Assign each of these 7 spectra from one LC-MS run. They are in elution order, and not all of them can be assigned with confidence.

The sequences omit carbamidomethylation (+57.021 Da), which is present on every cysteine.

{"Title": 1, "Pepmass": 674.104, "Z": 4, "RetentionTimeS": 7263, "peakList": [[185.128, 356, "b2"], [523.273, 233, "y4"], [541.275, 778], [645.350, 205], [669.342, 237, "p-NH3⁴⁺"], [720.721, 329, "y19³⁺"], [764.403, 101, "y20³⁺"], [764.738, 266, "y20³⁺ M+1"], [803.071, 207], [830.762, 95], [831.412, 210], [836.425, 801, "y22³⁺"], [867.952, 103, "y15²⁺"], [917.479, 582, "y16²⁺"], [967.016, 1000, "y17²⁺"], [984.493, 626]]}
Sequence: ALTDMNIVVAERVPLHTGHNPHNR as its M+2 isotope (prob. 90%)

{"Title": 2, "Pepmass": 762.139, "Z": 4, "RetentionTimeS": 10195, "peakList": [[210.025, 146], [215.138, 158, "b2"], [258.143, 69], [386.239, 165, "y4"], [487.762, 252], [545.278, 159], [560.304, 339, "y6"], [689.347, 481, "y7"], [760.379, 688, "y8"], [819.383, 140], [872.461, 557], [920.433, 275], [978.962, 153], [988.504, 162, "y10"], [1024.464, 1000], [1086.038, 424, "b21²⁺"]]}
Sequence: TLATDAALYHKISADNDAALDLAESSPAAK as its M+2 isotope (prob. 60%)

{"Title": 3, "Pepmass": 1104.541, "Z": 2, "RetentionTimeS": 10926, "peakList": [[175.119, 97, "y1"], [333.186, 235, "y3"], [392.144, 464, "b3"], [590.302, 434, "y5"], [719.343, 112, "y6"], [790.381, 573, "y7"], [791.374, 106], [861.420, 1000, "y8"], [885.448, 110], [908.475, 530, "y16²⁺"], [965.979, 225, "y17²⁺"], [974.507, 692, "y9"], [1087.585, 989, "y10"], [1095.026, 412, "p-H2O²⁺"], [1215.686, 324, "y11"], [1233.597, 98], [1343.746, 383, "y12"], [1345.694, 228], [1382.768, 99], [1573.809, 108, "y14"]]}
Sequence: FEDLEN(+0.98)DQKLLAAEAWSAR as its M+1 isotope (prob. 80%); alternatively FEDLENDQKLLAAEAWSAR as its M+2 isotope (prob. 5%)
Deamidation and a 13C precursor both add about 1 Da.

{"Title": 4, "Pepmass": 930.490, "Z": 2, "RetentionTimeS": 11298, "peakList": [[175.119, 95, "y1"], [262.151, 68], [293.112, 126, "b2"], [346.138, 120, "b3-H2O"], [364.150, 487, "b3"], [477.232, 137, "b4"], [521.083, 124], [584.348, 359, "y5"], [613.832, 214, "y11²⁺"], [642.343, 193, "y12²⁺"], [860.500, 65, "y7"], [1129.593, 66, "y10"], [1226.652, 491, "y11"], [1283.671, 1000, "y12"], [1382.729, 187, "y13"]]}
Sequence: EYALVGPGPDYLPAQLR as its M+1 isotope (prob. 99%)

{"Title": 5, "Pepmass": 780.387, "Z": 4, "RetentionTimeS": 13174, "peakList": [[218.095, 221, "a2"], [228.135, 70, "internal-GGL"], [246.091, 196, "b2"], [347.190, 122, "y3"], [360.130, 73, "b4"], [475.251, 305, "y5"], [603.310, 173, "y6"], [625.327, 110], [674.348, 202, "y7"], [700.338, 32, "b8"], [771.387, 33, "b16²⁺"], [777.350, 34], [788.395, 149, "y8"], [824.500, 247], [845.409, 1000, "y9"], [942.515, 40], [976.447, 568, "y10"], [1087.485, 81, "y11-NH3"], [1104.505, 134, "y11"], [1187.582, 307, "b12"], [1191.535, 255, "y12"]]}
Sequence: NMGGLGGLMDKLPSIGGVN(+0.98)LSQMGNAQGAAEK as its M+2 isotope (prob. 60%); alternatively NMGGLGGLMDKLPSIGGVNLSQMGNAQGAAEK as its M+3 isotope (prob. 25%)
Deamidation and a 13C precursor both add about 1 Da.

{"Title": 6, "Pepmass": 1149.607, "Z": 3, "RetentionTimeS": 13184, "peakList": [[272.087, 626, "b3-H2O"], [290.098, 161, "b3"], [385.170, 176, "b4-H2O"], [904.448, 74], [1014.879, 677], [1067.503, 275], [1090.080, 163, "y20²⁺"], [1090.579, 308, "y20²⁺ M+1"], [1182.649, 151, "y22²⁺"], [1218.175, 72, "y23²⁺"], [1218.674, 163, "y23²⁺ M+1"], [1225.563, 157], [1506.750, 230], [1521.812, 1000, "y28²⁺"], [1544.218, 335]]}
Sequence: DSSIPFSYLAGKPEPVGYSHDIQLAVVDALKK as its M+2 isotope (prob. 60%)

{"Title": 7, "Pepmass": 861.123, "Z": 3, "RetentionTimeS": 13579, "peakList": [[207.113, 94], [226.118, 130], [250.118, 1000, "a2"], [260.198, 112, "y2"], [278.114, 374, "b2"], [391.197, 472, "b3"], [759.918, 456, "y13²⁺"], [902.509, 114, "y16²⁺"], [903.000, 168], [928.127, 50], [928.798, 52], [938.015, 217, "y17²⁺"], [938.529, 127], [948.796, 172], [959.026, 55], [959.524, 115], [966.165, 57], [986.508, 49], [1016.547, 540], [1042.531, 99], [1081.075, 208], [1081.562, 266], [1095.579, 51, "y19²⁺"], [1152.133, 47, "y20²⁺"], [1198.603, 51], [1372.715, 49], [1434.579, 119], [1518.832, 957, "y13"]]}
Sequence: NYLEWATALPWGVYGKDKLDLK as its M+1 isotope (prob. 90%)

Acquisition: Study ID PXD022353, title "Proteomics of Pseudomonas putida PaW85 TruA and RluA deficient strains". The sample comes from Pseudomonas putida KT2440. Experimental condition: strain: PaW85 (KT2440 isogenic); material: whole cells; genotype: truA deletion; medium: M9 glucose + casamino acids; time: mid-log phase. The protease used was trypsin. Instrument of acquisition: LTQ Orbitrap XL.